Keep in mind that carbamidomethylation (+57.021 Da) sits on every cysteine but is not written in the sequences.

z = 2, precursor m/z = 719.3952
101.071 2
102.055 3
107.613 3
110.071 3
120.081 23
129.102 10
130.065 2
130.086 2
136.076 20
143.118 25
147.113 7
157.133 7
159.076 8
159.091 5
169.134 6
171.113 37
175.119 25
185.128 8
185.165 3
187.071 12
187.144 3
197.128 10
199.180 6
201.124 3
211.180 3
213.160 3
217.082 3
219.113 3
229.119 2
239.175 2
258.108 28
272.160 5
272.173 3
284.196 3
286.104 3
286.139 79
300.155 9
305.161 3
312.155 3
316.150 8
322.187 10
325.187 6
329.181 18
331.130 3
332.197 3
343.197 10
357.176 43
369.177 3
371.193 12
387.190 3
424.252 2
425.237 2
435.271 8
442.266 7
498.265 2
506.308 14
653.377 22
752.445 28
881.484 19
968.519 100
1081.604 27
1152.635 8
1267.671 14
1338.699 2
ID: VADAITAVFDLFR
Confidence in the match: 0.99
Mods: none | Calculated monoisotopic mass: 1436.7664 Da | Precursor error: +6.6 ppm | Matched intensity: 68% | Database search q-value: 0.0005 | Precursor neutral mass: 1436.776 Da | Residues whose order the peaks leave open: T6-D10
Annotated peaks:
* 120.081 = imm. F
* 143.118 = a2
* 157.133 = int. AI-CO
* 159.076 = int. AD-CO
* 171.113 = b2
* 175.119 = y1
* 185.128 = int. AI
* 187.071 = int. AD
* 201.124 = int. DL-CO
* 229.119 = int. DL
* 258.108 = int. ADA
* 272.160 = int. TAV
* 286.139 = b3
* 300.155 = int. DAI
* 305.161 = y2-NH3
* 322.187 = y2
* 329.181 = a4
* 357.176 = b4
* 371.193 = int. ADAI
* 425.237 = y7-H2O++
* 435.271 = y3
* 968.519 = y8
* 1081.604 = y9
* 1152.635 = y10
* 1267.671 = y11
* 1338.699 = y12

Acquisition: For digestion, trypsin was used. MS2 spectra: HCD, acquired on Q Exactive.